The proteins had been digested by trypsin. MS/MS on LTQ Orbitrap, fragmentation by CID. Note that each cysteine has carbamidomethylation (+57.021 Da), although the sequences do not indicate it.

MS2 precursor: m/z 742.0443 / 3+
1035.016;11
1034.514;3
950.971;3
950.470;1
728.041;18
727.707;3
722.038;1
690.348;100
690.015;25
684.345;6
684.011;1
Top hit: (+43.01)-IPAGTTYYLVNPHDHQNLK, probability 0.40; other, probability 0.60
Observed mass: 2223.111 Da
Identified fragments:
mz,ion
690.015,y18+++
950.470,y16++
1034.514,y18++